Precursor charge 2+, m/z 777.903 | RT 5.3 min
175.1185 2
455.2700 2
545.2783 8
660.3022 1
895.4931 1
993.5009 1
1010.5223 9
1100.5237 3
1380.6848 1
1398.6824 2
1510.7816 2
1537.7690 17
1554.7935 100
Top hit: RGLGAPLTEDQQNR 90%
Mods: none; Share of listed intensity explained: 88%; Bond coverage: 5 of 13; Neutral mass: 1553.791 Da
Interpreted peaks: 175.1185 -> y_1 | 455.2700 -> b_5 | 545.2783 -> y_4 | 660.3022 -> y_5 | 895.4931 -> b_9 | 993.5009 -> b_10-17 | 1010.5223 -> b_10 | 1100.5237 -> y_9 | 1380.6848 -> b_13 | 1398.6824 -> y_13 | 1554.7935 -> precursor

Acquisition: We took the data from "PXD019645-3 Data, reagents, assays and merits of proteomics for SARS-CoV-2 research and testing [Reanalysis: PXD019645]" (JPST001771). Conditions of this sample: material: cells. The protease used was trypsin. The spectra were recorded on Orbitrap Fusion Lumos.